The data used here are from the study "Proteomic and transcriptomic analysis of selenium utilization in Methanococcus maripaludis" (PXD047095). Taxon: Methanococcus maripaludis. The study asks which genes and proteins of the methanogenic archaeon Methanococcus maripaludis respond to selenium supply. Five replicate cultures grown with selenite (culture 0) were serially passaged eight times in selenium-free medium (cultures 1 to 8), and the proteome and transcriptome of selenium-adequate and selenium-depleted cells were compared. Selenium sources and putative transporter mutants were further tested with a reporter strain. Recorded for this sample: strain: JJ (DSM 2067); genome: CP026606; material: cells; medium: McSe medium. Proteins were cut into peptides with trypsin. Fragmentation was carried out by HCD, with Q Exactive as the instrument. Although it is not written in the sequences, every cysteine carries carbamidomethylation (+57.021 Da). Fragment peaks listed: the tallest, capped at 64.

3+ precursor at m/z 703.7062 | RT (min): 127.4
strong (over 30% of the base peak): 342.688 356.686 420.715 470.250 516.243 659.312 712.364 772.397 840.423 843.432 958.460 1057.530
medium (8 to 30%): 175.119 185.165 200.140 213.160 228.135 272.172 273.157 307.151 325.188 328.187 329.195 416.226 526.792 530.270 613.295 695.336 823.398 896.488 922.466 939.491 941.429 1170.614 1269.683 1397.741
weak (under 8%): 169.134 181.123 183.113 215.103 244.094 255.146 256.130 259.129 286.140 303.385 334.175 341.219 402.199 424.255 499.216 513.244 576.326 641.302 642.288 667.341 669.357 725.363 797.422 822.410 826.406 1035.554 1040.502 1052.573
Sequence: (+43.01)-TKENPVQVLVDALENSGPR 90%
PTMs: carbamylation on the N-terminus
Chemical formula: C89H149N27O32
Explained intensity: 92%
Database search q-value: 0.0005
Protein match: Small ribosomal subunit protein uS7 (rps7, Q6LXI3)
Protein's organism: Methanococcus maripaludis
Ion assignments:
| m/z | ion |
|---|---|
| 175.119 | y1 |
| 185.165 | int(VL-CO) |
| 200.140 | int(VQ-CO) |
| 213.160 | int(VL) |
| 215.103 | int(VD) |
| 228.135 | int(VQ) |
| 244.094 | int(EN) |
| 255.146 | b2-H2O |
| 256.130 | b2-NH3 |
| 272.172 | y2 |
| 273.157 | b2 |
| 286.140 | int(VDA) |
| 307.151 | b5^2+ |
| 325.188 | int(PVQ) |
| 328.187 | int(LVD) |
| 329.195 | y3 |
| 341.219 | int(QVL) |
| 356.686 | b6^2+ |
| 402.199 | b3 |
| 416.226 | y4 |
| 420.715 | b7^2+ |
| 424.255 | int(PVQV) |
| 470.250 | b8^2+ |
| 499.216 | b4-NH3 |
| 513.244 | y5-NH3 |
| 516.243 | b4 |
| 526.792 | b9^2+ |
| 530.270 | y5 |
| 576.326 | b10^2+ |
| 613.295 | b5 |
| 641.302 | y6-H2O |
| 642.288 | y6-NH3 |
| 659.312 | y6 |
| 669.357 | b12^2+ |
| 695.336 | b6-NH3 |
| 712.364 | b6 |
| 772.397 | y7 |
| 822.410 | b7-H2O |
| 823.398 | b7-NH3 |
| 826.406 | y8-NH3 |
| 840.423 | b7 |
| 843.432 | y8 |
| 922.466 | b8-NH3 |
| 939.491 | b8 |
| 941.429 | y9-NH3 |
| 958.460 | y9 |
| 1035.554 | b9-NH3 |
| 1040.502 | y10-NH3 |
| 1052.573 | b9 |
| 1057.530 | y10 |
| 1170.614 | y11 |
| 1269.683 | y12 |
| 1397.741 | y13 |